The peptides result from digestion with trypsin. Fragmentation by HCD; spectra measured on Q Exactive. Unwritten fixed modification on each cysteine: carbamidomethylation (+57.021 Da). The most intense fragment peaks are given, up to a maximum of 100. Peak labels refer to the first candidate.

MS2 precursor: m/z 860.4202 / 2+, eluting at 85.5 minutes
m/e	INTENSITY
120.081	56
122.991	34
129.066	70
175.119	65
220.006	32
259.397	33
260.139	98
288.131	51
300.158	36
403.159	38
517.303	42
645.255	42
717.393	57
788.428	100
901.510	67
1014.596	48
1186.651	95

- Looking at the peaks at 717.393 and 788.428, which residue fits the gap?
  Gap of 71.035 observed, consistent with residue mass 71.037 for alanine (A).

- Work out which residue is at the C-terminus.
  Residue: arginine (R).

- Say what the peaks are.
  175.119 (y1); 517.303 (y5); 717.393 (y7); 788.428 (y8); 901.510 (y9); 1014.596 (y10); 1186.651 (y12); 288.131 (b2); 403.159 (b3); 260.139 (a2)

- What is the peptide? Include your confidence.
  TWDMGDIIAAEGTLAR (prob. 99%)